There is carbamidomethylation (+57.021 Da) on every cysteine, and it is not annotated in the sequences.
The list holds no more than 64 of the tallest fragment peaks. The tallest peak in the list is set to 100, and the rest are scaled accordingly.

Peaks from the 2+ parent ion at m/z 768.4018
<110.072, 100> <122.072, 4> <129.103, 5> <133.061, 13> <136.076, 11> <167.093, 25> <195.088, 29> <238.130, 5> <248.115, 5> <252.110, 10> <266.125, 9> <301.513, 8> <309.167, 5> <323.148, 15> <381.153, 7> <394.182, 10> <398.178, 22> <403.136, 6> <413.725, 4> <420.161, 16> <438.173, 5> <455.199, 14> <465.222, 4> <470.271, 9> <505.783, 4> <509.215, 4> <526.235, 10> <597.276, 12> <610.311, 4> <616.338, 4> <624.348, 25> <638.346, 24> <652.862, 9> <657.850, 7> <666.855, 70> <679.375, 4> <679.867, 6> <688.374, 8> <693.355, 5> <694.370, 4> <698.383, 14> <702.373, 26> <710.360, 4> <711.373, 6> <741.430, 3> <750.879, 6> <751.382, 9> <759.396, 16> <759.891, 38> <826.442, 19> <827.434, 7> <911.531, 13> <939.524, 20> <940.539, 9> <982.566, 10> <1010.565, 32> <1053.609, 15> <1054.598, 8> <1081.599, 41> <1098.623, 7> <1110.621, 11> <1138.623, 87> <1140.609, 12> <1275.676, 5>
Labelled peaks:
133.06 → y1
398.18 → y4
455.20 → y5
526.24 → y6
597.28 → y7
710.36 → y8
470.27 → b4
698.38 → b6
826.44 → b7
413.73 → b7^2
939.52 → b8
1010.57 → b9
505.78 → b9^2
1081.60 → b10
1138.62 → b11
1275.68 → b12
638.35 → b12^2
666.86 → b13^2
702.37 → b14^2
381.15 → y4-NH3
438.17 → y5-NH3
509.22 → y6-NH3
657.85 → b13-H2O^2
911.53 → a8
982.57 → a9
1053.61 → a10
1110.62 → a11
759.40 → parent-H2O^2
759.89 → parent-NH3^2
167.09 → int(GH-CO)
195.09 → int(GH)
252.11 → int(GHG)
266.13 → int(AGH)
323.15 → int(AGHG)
110.07 → Imm-H
Rank 1: LAERVEQIAAGHGAN, 99%
Calculated monoisotopic mass: 1534.7852 Da | Precursor mass error: +2.5 ppm | Cleavages seen: 10 of 14 | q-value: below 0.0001 | Measured neutral mass: 1534.789 Da

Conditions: The sample is from Streptomyces peucetius subsp. caesius. Peptides were generated by digestion with trypsin. Acquired on Q Exactive HF with HCD.